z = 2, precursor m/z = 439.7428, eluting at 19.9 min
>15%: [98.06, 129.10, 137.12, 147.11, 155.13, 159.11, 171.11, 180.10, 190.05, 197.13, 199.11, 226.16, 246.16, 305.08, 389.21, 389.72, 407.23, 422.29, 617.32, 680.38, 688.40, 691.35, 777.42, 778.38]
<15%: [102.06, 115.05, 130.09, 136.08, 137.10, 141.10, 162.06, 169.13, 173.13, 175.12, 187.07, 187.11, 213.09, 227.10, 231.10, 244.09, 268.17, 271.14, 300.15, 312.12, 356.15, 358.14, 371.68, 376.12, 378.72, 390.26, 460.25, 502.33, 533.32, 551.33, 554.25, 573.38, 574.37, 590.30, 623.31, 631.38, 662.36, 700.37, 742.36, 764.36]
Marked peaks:
* 155.13 = y1
* 226.16 = y2
* 422.29 = y4
* 551.33 = y5
* 680.38 = y6
* 777.42 = y7
* 199.11 = b2
* 137.12 = y1-H2O
* 533.32 = y5-H2O
* 662.36 = y6-H2O
* 171.11 = a2
* 300.15 = a3
* 268.17 = PVA internal
* 356.15 = PEE internal
* 623.31 = PEEPVA internal
* 102.06 = E immonium
Peptide: TPEEPVAK[+8.0142] (90%)
PTMs: a heavy SILAC label on K8; Error: +8.4 ppm; Bond coverage: 6 of 7; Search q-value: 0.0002; Protein: Zinc finger protein 512B (ZNF512B, Q96KM6); Precursor neutral mass: 877.471 Da

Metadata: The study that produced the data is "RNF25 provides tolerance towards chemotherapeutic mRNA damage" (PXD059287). Biological source: Homo sapiens. Proteins were subjected to digestion with trypsin. Measured on Q Exactive Plus (HCD).